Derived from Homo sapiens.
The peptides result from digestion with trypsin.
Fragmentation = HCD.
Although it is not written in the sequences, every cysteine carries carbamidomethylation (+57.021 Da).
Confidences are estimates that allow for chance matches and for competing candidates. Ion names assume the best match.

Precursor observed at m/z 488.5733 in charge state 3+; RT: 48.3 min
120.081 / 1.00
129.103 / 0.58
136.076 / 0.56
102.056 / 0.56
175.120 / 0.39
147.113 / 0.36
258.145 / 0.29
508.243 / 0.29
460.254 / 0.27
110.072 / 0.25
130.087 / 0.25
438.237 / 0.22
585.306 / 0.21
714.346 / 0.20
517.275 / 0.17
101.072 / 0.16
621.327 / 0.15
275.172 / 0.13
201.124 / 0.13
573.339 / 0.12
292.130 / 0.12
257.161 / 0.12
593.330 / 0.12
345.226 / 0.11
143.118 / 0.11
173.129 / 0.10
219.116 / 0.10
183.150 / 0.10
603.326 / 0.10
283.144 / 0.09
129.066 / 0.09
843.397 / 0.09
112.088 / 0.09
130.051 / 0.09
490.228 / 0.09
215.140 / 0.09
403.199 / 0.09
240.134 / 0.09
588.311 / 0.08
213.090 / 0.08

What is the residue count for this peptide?
11 residues.

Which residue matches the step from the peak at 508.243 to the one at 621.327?
The match is leucine or isoleucine (L/I): gap 113.084, residue mass 113.084.

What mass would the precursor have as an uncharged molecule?
1462.698 Da, found by subtracting 1.00728 from the m/z and multiplying the difference by 3.

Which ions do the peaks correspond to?
101.07 = imm. Q; 102.06 = imm. E; 120.08 = imm. F; 129.10 = y1-H2O; 130.09 = y1-NH3; 136.08 = imm. Y; 147.11 = y1; 257.16 = y2-H2O; 258.15 = y2-NH3; 275.17 = y2; 292.13 = int YQ; 438.24 = y3; 490.23 = b4-H2O; 508.24 = b4; 585.31 = y4; 593.33 = a5; 621.33 = b5; 714.35 = y5; 843.40 = y6

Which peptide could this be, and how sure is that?
KYSEIEEFYQK
Assignment confidence: almost certain, 99%

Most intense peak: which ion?
Ion imm. F is the peak at m/z 120.081: the immonium ion of phenylalanine.

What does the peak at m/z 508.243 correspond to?
It is b4 at m/z 508.243: the first 4 residues (KYSE), charge 1+.